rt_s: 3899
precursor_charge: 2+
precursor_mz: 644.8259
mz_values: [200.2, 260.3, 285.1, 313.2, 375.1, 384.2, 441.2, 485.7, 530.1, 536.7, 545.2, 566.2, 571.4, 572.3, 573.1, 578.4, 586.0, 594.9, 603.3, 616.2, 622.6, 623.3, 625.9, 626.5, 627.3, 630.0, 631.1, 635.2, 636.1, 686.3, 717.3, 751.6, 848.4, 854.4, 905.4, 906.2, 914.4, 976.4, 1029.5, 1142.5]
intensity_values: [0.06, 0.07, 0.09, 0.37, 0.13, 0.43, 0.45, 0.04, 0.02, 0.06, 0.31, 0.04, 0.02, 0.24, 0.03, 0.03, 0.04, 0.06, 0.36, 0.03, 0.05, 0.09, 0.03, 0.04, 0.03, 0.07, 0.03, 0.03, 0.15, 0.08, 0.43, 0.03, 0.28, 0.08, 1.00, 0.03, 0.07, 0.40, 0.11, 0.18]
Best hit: (+43.01)-GVIAGMNPMDLK, 90%
PTMs: carbamylation on the N-terminus
Formula: C54H93N15O17S2
Intensity explained: 88%
Cleavages seen: 10 of 11
Protein match: Chaperonin GroEL (groEL, A0A1E7YW66)
Observed mass: 1287.637 Da
Order taken from the database: P8-M9
Fragment annotation: 200.2 b2 | 260.3 y2 | 285.1 a3 | 313.2 b3 | 375.1 y3 | 384.2 b4 | 441.2 b5 | 545.2 y10(2+) | 572.3 b6 | 573.1 b6 iso1 | 594.9 y11(2+) | 603.3 y5 | 636.1 p-H2O(2+) | 686.3 b7 | 717.3 y6 | 848.4 y7 | 905.4 y8 | 906.2 y8 iso1 | 914.4 b9 | 976.4 y9 | 1029.5 b10 | 1142.5 b11

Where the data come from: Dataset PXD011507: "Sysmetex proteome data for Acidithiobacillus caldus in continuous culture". The sample under study is from Acidithiobacillus caldus. Conditions of this sample: strain: DSM 8584; genome: GCF_000175575.2; setting: axenic continuous culture, 38 °C; medium: Mackintosh basal salt medium with 5 mM potassium tetrathionate, pH 2.0. Cleavage enzyme: trypsin. Run on LTQ Orbitrap Elite, fragmented with CID. Fragment masses are of low resolution, good to about 0.5 m/z.